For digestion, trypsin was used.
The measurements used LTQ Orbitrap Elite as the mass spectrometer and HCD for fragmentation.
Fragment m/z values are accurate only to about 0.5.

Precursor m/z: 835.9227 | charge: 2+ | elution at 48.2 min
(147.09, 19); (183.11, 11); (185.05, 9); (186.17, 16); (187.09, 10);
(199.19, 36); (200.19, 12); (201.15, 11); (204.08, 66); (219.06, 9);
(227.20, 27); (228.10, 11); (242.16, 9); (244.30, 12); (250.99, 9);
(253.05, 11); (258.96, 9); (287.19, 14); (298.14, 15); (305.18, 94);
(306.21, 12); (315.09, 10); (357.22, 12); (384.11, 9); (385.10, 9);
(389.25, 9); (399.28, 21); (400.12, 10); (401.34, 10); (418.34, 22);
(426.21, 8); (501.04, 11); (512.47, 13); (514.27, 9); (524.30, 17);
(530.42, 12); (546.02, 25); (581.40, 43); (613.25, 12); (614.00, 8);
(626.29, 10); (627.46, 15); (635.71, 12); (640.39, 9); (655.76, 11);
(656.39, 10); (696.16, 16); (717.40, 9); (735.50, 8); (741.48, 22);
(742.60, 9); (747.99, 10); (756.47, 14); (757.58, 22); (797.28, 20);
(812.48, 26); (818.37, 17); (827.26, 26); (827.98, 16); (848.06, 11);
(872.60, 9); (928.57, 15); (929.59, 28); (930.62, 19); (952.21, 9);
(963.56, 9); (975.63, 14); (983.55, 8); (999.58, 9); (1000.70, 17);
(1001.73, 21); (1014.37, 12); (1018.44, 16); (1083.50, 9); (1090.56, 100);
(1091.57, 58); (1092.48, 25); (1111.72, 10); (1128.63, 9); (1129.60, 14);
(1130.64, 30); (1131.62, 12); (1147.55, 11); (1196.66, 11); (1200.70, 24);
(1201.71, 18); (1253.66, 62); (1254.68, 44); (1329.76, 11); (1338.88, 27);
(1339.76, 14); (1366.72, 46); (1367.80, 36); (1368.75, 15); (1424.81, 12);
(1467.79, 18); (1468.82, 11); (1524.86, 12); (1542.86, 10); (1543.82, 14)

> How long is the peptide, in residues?
Length: 14 residues.

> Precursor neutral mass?
Taking the proton mass 1.00728 off the m/z and then multiplying by 2 gives 1669.831 Da.

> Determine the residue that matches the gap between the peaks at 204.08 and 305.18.
The gap amounts to 101.10; the matching residue is threonine (T) at residue mass 101.05.

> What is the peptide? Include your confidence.
LREVNEAYDYLTGK [0.99]

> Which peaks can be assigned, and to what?
* 147.09 = y1
* 186.17 = y2-H2O
* 204.08 = y2
* 242.16 = a2
* 287.19 = y3-H2O
* 305.18 = y3
* 399.28 = b3
* 418.34 = y4
* 530.42 = y9++
* 581.40 = y5
* 741.48 = b6
* 742.60 = b6 13C
* 812.48 = b7
* 827.26 = precursor-H2O++
* 975.63 = b8
* 1090.56 = b9
* 1091.57 = b9 13C
* 1253.66 = b10
* 1254.68 = b10 13C
* 1366.72 = b11
* 1367.80 = b11 13C
* 1467.79 = b12
* 1468.82 = b12 13C
* 1524.86 = b13